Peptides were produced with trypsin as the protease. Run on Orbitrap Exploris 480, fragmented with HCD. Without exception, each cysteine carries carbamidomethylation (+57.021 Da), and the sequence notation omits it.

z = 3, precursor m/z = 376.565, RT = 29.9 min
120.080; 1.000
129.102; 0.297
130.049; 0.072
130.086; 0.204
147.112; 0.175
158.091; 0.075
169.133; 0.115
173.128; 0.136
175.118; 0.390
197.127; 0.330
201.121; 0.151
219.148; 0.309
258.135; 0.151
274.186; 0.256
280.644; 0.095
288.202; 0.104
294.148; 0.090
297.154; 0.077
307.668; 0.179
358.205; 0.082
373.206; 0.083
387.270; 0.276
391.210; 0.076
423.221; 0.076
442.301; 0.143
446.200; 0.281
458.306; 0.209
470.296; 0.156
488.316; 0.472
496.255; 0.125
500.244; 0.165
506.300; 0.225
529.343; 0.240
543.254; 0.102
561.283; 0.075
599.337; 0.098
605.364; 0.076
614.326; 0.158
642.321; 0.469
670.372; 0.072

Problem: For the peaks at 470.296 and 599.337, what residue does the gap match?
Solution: Delta = 129.041; match: glutamate (E) (residue mass 129.043).

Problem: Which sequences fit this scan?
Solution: KLEVEAAIVR [confident, 99%]

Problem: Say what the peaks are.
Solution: 158.09 y1-NH3+, 175.12 y1+, 274.19 y2+, 387.27 y3+, 442.30 a4+, 458.31 y4+, 470.30 b4+, 529.34 y5+, 599.34 b5+, 670.37 b6+

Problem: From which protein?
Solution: Cullin-3 (cul-3, Q17391), residues 709 to 718.

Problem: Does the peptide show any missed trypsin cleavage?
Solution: 1, C-terminal to K1.

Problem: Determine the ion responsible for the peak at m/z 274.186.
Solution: The annotation at m/z 274.186 is y2+, which stands for the last 2 residues (VR), charge 1+.

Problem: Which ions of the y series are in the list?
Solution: y1, y2, y3, y4 and y5.